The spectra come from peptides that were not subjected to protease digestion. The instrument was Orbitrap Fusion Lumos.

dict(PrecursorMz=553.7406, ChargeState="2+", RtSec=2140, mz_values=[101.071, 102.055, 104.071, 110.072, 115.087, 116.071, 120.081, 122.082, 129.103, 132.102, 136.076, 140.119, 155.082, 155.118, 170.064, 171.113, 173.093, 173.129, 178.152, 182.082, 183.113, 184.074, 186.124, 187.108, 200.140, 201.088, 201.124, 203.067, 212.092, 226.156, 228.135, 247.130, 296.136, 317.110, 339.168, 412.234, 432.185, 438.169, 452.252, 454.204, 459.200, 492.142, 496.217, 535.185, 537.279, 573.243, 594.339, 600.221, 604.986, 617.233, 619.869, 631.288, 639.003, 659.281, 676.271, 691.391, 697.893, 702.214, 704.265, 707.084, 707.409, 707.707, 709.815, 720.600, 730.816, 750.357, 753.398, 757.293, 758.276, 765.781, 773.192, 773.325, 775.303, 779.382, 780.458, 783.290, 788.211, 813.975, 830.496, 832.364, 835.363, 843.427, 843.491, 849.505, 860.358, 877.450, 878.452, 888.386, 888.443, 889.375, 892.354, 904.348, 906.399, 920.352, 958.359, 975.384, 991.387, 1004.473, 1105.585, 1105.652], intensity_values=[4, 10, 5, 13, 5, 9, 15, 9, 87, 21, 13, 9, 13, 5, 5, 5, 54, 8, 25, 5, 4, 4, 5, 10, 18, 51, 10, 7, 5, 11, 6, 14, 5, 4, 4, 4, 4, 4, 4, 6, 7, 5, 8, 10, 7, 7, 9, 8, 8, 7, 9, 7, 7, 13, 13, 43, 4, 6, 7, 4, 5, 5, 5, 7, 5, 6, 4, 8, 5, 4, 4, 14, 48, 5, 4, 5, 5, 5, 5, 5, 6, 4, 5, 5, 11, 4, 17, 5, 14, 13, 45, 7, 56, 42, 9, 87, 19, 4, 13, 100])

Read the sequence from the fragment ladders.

The neutral mass calculated from the precursor m/z 553.7406 and charge 2+ is 1105.467 Da.

The y series is read from the C-terminus and starts from water plus a proton (19.018):
y1 132.102: +113.084 = L/I
y2 247.130: +115.028 = D
y 835.363: +588.233 = a stretch that the mass alone does not identify
y 906.399: +71.036 = A
Last y ion to whole peptide (MH+): 200.07 = a gap that may be A + E, or C + P (this step gives no order)

b series | from N-terminus | start H+ (1.007):
b2 201.088: +200.081 = a gap that may be A + E, or C + P (this step gives no order)
b 496.217: +295.129 = a stretch that the mass alone does not identify
b 659.281: +163.064 = Y
b 773.325: +114.044 = N
b 860.358: +87.033 = S
b 975.384: +115.026 = D
From the last b ion to the whole peptide (MH+, less water): 113.08 = L/I

The complement of y 835.363 lies 224.10 from b 496.217: a gap that may be H + S (this step gives no order)

Putting the steps together: [200.081]A[224.10]YNSDL. This is not a full sequence. L is written for L/I.

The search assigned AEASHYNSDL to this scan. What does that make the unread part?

200.081 = AE (calculated 200.080)
224.10 = SH (calculated 224.091)
Calculated mass 1105.468 Da; observed 1105.467 Da.

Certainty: confident, 99%
Marked peaks: y1 (132.102) | y2 (247.130) | y7 (835.363) | y8 (906.399) | b2 (201.088) | b5 (496.217) | b6 (659.281) | b7 (773.325) | b8 (860.358) | b9 (975.384) | y8-H2O (888.386) | y8-NH3 (889.375) | b9-NH3 (958.359) | a2 (173.093) | a6 (631.288) | a8 (832.364) | int(ASH) (296.136) | int(NSD) (317.110) | int(ASHY) (459.200) | imm(E) (102.055) | imm(H) (110.072) | imm(Y) (136.076)